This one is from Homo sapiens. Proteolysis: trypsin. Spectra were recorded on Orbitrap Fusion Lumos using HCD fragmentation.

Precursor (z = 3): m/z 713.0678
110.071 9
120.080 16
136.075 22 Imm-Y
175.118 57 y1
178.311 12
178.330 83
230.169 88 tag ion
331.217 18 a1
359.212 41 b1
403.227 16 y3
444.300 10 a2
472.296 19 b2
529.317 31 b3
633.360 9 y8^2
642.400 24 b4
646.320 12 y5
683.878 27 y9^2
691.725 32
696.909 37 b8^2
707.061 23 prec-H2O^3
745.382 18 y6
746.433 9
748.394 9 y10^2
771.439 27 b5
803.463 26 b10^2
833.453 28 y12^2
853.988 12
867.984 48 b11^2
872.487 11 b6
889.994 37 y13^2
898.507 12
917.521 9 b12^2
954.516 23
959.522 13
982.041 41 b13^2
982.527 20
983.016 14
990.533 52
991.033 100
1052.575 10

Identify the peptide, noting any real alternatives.
[TMT6plex]-ELGLETYK[TMT6plex]VNEVER (prob. 0.99)

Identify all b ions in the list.
b1, b2, b3, b4, b5, b6, b8, b10, b11, b12 and b13.

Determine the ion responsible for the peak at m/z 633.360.
The peak at m/z 633.360 is the ion y8^2, which here means the last 8 residues (YKVNEVER), charge 2+.

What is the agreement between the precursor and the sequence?
The calculated value is m/z 713.0684, and the resulting error is -0.8 ppm.

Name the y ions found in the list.
y1, y3, y5, y6, y8, y9, y10, y12 and y13.